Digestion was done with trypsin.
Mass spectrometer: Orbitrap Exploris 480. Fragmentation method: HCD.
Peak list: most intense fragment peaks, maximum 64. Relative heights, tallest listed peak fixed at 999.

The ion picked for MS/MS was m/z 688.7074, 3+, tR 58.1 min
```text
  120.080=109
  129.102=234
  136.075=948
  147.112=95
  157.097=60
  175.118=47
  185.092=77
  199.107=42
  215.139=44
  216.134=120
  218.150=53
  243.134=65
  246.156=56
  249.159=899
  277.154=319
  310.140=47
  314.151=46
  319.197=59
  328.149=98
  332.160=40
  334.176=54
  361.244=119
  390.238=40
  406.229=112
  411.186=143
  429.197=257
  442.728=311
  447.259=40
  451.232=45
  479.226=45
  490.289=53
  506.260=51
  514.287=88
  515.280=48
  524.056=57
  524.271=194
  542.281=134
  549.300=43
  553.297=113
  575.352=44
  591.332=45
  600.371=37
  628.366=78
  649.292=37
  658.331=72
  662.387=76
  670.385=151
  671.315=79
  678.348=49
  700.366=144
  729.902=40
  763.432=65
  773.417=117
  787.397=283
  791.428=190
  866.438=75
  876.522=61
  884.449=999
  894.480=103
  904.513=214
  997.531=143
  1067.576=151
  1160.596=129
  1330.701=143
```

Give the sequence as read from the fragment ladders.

The precursor m/z of 688.7074 at charge 3+ translates to a neutral mass of 2063.100 Da.

Beginning at water plus a proton (19.018), read the y ions from the C-terminus:
y1 147.112: +128.094 = K
y2 218.150: +71.038 = A
y3 319.197: +101.047 = T
y4 406.229: +87.032 = S
y5 553.297: +147.068 = F
y6 700.366: +147.069 = F
y7 787.397: +87.031 = S
y8 884.449: +97.052 = P
y9 997.531: +113.082 = L/I
y10 1160.596: +163.065 = Y
y12 1330.701: +170.105 = a gap, perhaps A + V, or G + L/I
Mass difference, last y ion to MH+: 733.41 = a stretch of undetermined residues

In the b series, reading runs from the N-terminus and begins at a proton (1.007):
b2 277.154: +276.147 = a gap, perhaps L/I + Y
b3 390.238: +113.084 = L/I
b? 791.428: +401.190 = a stretch of undetermined residues
b? 904.513: +113.085 = L/I
b? 1067.576: +163.063 = Y

The complement of y 1330.701 lies 344.18 from b 390.238: a stretch of undetermined residues
The complement of y 1330.701 lies 57.01 from b 791.428: G

That gives {276.147}L{344.18}GLYLPSFFSTAK; these steps do not settle the rest. Mass does not tell L from I, so L stands for either.

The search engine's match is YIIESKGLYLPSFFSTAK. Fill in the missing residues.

- YI: calculated 276.147, observed 276.147
- ESK: calculated 344.170, observed 344.18
Peptide mass: 2063.098 Da (calculated).

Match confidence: 99%
Labelled peaks: 147.112 = y1 | 218.150 = y2 | 319.197 = y3 | 406.229 = y4 | 553.297 = y5 | 700.366 = y6 | 787.397 = y7 | 884.449 = y8 | 442.728 = y8²⁺ | 997.531 = y9 | 1160.596 = y10 | 1330.701 = y12 | 729.902 = y13²⁺ | 773.417 = y14²⁺ | 894.480 = y16²⁺ | 277.154 = b2 | 390.238 = b3 | 791.428 = b7 | 904.513 = b8 | 1067.576 = b9 | 129.102 = y1-H2O | 866.438 = y8-H2O | 249.159 = a2 | 763.432 = a7 | 876.522 = a8 | 157.097 = PS-CO internal | 185.092 = PS internal | 215.139 = IE-CO internal | 216.134 = SK internal | 243.134 = IE internal | 314.151 = PSF-H2O internal | 332.160 = PSF internal | 334.176 = GLY internal | 447.259 = GLYL internal | 479.226 = PSFF internal | 120.080 = F immonium | 136.075 = Y immonium